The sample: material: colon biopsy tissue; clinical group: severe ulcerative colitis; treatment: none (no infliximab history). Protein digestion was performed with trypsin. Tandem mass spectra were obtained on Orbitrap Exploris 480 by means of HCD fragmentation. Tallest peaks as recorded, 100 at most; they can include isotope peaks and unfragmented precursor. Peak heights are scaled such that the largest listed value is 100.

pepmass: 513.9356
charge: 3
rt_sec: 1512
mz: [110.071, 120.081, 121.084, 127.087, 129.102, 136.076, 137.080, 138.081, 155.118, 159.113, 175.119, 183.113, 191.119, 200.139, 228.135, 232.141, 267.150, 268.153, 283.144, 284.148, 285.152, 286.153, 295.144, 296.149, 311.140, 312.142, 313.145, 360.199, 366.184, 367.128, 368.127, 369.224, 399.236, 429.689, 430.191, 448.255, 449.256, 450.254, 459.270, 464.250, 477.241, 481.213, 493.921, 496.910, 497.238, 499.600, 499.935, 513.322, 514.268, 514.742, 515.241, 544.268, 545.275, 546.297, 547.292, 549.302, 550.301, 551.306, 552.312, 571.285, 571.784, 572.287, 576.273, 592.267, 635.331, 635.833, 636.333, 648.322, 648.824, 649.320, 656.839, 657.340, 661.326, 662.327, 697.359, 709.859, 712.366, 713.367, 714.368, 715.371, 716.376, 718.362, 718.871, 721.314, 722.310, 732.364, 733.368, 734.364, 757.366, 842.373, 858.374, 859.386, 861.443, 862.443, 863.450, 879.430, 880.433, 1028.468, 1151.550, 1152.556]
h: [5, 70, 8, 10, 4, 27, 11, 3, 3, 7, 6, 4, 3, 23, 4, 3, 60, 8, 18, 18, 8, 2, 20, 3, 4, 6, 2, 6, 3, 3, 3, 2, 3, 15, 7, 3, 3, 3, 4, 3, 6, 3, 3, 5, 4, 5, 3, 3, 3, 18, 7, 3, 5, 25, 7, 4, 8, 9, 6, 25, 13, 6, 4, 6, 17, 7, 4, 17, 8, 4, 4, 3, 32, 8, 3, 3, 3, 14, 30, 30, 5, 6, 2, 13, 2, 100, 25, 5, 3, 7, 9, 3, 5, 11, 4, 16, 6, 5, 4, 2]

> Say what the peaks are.
y1: 175.119
y4: 477.241
y5: 592.267
y6: 721.314
y7: 858.374
y7++: 429.689
y9: 1028.468
y10++: 571.285
y11++: 656.839
b2: 228.135
b3: 399.236
y11-NH3++: 648.322
b3-H2O++: 191.119
a2: 200.139
immonium H: 110.071
y7++ iso1: 430.191
y10++ iso1: 571.784
y10++ iso2: 572.287
y11-NH3++ iso1: 648.824
y11-NH3++ iso2: 649.320
y11++ iso1: 657.340

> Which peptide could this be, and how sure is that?
- NLK[+43.0058]LGIHEDSTNR (very likely)